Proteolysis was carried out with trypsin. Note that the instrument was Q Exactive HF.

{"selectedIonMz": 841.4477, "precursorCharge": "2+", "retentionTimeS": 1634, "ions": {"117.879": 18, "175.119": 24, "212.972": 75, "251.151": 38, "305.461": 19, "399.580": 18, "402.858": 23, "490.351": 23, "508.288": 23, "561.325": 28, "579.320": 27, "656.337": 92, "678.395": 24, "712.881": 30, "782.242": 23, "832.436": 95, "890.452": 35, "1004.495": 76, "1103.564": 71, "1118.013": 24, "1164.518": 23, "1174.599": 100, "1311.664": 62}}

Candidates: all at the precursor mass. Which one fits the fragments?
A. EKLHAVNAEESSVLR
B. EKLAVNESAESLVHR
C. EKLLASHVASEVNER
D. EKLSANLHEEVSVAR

A

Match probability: 0.99
Matched peaks: 175.119 (y1) | 251.151 (int. LH) | 508.288 (b4) | 561.325 (y5) | 579.320 (b5) | 656.337 (y12^2) | 678.395 (b6) | 712.881 (y13^2) | 832.436 (prec-18^2) | 890.452 (y8) | 1004.495 (y9) | 1103.564 (y10) | 1174.599 (y11) | 1311.664 (y12)